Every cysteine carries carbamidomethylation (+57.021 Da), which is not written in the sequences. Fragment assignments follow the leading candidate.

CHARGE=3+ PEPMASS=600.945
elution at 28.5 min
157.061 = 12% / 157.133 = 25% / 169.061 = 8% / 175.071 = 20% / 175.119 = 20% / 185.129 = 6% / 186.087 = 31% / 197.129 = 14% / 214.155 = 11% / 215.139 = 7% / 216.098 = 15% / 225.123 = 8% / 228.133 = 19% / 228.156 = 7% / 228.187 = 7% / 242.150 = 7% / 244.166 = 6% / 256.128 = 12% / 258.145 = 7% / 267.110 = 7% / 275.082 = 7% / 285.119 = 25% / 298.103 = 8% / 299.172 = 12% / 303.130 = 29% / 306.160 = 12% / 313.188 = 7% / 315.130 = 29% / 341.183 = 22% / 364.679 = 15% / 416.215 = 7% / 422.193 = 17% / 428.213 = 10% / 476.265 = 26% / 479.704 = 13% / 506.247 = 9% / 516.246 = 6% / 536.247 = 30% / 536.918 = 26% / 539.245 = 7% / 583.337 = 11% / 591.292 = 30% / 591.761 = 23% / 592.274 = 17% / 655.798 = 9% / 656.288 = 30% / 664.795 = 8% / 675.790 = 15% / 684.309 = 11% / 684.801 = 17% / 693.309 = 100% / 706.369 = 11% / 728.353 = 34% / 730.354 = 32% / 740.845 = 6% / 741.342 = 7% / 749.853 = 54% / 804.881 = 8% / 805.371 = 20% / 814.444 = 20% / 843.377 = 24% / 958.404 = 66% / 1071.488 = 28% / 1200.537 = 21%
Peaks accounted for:
b2-H2O+: 157.061
b2+: 175.071
y1+: 175.119
internal-GQ: 186.087
internal-QL-CO: 214.155
internal-SQ: 216.098
internal-QL: 242.150
b3-H2O+: 285.119
internal-QLG: 299.172
b3+: 303.130
y2+: 306.160
internal-GQE: 315.130
y6++: 364.679
b4+: 416.215
y7++: 422.193
internal-LGQE: 428.213
y4+: 476.265
y8++: 479.704
y9++: 536.247
y5+: 591.292
y10-H2O++: 591.761
y11-H2O++: 655.798
y11-NH3++: 656.288
y11++: 664.795
y12-H2O++: 684.309
y12-NH3++: 684.801
y12++: 693.309
y6+: 728.353
y13-H2O++: 740.845
y13-NH3++: 741.342
y13++: 749.853
y14-H2O++: 804.881
y14-NH3++: 805.371
y7+: 843.377
y8+: 958.404
y9+: 1071.488
y10+: 1200.537
First choice: SSQLGQEIDDHDAVMR (99%)
Modified residues: none
Monoisotopic mass: 1799.8108 Da
Explained intensity: 71%
From protein: Beta-galactoside alpha-2,6-sialyltransferase 1 (ST6GAL1, A0A9L0RTW4)
Location: 195-210
Precursor neutral mass: 1799.813 Da
Order not fixed by the main ion series: A13-V14

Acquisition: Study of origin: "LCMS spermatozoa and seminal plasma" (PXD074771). The sample under study is from Equus caballus. Paired proteomic comparison of seminal plasma and spermatozoa fractions obtained from the same ejaculates of adult stallions. The aim is to compare abundance-based functional specialization between the two semen compartments. Ejaculates separated into seminal plasma and sperm pellet; proteins digested and analysed by Vanquish nanoLC with Orbitrap Exploris 240 in DDA mode; Sequest HT search against horse UniProt proteome, 1% FDR. Sample conditions: material: seminal plasma. Proteins were proteolysed with trypsin. MS/MS fragmentation: HCD.